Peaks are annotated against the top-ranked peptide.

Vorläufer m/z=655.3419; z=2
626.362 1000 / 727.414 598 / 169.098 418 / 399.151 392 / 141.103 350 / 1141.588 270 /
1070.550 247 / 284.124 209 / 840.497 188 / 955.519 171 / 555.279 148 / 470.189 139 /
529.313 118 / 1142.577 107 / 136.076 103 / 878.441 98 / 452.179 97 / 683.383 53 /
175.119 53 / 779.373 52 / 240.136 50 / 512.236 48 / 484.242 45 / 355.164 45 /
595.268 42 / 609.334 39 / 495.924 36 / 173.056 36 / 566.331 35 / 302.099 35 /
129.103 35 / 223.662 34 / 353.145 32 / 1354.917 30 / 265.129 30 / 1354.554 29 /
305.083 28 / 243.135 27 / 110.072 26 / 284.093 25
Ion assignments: 626.362 is y6, 727.414 is y7, 169.098 is b2, 399.151 is int(PADD), 141.103 is a2, 1141.588 is y11, 1070.550 is y10, 284.124 is int(PAD), 840.497 is y8, 955.519 is y9, 470.189 is b5, 529.313 is y5, 878.441 is b9, 452.179 is b5-H2O, 175.119 is y1, 240.136 is b3, 512.236 is int(PADDI), 355.164 is b4, 609.334 is y6-NH3, 302.099 is int(ADD)
Peptide candidates:
1. APADDITPPSLGR - 99%
Mods: none
Error: +1.4 ppm
Explained intensity: 83%
Backbone bonds with an ion: 9 of 12
From protein: Large ribosomal subunit protein uL13m (SMACR_02126, A0A8S8ZV04)
Position in protein: 33-45
Protein's organism: Sordaria macrospora
Observed mass: 1308.669 Da
Order taken from the database: A1-P2, S10-G12

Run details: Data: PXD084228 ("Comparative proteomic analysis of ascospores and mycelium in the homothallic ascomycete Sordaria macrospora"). The sample was obtained from Sordaria macrospora. Experimental condition: genotype: wild type; medium: SWG medium. enzyme=trypsin. Fragment spectra were generated by HCD and measured on Q Exactive HF.